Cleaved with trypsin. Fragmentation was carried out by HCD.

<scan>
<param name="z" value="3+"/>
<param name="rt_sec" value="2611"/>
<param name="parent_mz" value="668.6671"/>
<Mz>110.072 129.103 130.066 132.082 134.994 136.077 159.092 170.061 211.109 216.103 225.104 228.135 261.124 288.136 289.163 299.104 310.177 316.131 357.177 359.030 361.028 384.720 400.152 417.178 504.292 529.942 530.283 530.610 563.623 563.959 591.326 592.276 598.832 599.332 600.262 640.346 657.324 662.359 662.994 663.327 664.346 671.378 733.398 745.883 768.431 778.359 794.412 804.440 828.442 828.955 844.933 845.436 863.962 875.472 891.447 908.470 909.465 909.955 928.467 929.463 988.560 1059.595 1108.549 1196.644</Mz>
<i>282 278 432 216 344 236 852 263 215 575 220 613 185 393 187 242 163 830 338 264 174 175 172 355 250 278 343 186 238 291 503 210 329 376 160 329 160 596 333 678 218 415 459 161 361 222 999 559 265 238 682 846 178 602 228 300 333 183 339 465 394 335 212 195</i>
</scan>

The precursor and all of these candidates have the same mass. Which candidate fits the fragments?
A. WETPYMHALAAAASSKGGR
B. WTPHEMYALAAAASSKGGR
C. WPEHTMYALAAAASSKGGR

Candidate A.

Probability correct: 0.99
Ions assigned: 289.163: y3, 504.292: y5, 591.326: y6, 662.359: y7, 733.398: y8, 804.440: y9, 875.472: y10, 988.560: y11, 1059.595: y12, 1196.644: y13, 598.832: y13(2+), 664.346: y14(2+), 745.883: y15(2+), 794.412: y16(2+), 529.942: y16(3+), 844.933: y17(2+), 563.623: y17(3+), 909.465: y18(2+), 316.131: b2, 417.178: b3, 288.136: a2, 662.994: precursor-NH3(3+), 261.124: internal-PY, 600.262: internal-PYMHA, 110.072: imm. H, 136.077: imm. Y, 159.092: imm. W, 563.959: y17(3+) M+1, 599.332: y13(2+) M+1, 663.327: precursor-NH3(3+) M+1, 845.436: y17(2+) M+1